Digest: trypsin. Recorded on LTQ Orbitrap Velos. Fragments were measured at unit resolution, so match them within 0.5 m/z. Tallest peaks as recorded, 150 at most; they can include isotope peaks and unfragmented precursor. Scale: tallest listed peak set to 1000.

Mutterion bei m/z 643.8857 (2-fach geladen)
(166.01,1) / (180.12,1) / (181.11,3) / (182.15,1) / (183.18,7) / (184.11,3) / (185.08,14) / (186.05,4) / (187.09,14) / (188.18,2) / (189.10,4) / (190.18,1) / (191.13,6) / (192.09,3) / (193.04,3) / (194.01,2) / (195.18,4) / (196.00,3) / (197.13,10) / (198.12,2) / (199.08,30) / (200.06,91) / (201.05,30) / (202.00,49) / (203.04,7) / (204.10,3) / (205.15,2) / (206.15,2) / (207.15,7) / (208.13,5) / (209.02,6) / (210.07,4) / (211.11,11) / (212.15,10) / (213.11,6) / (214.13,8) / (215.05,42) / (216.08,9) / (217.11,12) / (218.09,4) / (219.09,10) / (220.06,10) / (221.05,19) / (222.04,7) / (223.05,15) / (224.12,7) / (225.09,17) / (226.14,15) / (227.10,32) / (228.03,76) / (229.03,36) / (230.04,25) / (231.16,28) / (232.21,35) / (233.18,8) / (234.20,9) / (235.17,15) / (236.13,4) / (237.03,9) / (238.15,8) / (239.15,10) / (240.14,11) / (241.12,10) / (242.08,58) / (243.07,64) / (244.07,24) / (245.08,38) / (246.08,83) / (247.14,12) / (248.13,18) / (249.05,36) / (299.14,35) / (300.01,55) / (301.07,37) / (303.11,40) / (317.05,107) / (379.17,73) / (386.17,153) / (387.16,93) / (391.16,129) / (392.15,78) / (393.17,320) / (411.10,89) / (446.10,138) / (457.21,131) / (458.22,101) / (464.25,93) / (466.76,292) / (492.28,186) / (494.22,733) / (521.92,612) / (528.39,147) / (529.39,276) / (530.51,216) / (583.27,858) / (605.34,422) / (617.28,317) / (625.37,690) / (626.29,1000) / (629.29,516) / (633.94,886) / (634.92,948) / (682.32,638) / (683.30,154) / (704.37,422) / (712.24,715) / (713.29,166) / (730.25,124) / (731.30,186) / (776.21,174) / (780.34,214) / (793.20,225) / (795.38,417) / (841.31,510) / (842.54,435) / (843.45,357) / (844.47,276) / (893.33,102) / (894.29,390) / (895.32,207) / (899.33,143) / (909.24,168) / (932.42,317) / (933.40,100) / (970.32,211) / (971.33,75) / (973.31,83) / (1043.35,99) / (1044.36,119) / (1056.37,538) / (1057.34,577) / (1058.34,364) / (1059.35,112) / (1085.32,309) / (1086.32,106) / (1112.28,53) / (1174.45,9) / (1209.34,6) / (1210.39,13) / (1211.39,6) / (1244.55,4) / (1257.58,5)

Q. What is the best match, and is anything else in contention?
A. IIQHLVPASFR(+6)
Confidence: 95%

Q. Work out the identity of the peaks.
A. 634.92: precursor-H2O²⁺, 583.27: y5, 682.32: y6, 704.37: b6, 605.34: b5, 795.38: y7, 932.42: y8, 466.76: y8²⁺, 492.28: b4, 683.30: y6 13C, 933.40: y8 13C, 464.25: a4, 303.11: b5²⁺, 227.10: b2, 199.08: a2

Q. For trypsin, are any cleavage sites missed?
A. There are none.

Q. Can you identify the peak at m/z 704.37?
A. At m/z 704.37 the ion is b6, which denotes the first 6 residues (IIQHLV), charge 1+.

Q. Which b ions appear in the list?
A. b2, b4, b5 and b6.